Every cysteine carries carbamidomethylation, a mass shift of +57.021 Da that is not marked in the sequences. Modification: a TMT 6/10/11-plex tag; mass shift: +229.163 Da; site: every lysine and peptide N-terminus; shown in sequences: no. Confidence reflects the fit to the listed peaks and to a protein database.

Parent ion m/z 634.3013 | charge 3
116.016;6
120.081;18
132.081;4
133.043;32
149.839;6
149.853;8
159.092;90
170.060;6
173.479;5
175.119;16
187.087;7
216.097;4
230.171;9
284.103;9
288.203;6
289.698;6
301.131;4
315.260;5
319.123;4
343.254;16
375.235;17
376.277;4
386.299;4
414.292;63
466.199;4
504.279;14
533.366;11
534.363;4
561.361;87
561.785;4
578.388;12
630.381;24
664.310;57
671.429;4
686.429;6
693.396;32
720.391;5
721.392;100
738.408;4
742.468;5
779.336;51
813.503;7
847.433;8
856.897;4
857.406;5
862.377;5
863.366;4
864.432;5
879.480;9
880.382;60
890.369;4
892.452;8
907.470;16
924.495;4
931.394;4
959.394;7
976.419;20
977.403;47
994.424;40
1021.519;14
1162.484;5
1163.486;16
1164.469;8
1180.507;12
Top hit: IAFCWNTDCESLR [0.99]
Mods: only the fixed ones; Chemical formula: C79[13C]4H126N21[15N]O25S2; Precursor mass error: +0.5 ppm; Intensity explained: 81%; Species: Chlamydomonas reinhardtii; Observed mass: 1899.882 Da
Assignments:
175.119	y1+
288.203	y2+
375.235	y3+
504.279	y4+
664.310	y5+
779.336	y6+
880.382	y7+
994.424	y8+
1180.507	y9+
343.254	b1+
414.292	b2+
561.361	b3+
721.392	b4+
907.470	b5+
1021.519	b6+
862.377	y7-H2O+
976.419	y8-H2O+
977.403	y8-NH3+
1163.486	y9-NH3+
315.260	a1+
386.299	a2+
533.366	a3+
693.396	a4+
879.480	a5+
216.097	int NT
301.131	int WN
120.081	F immonium
133.043	C(cam) immonium
159.092	W immonium
230.171	tag ion

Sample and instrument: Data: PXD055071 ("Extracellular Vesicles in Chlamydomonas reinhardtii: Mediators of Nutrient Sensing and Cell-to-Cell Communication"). Sample species: Chlamydomonas reinhardtii. Sample details: material: extracellular vesicles from culture medium. Proteolysis was carried out with trypsin. Instrument: Orbitrap Fusion, HCD.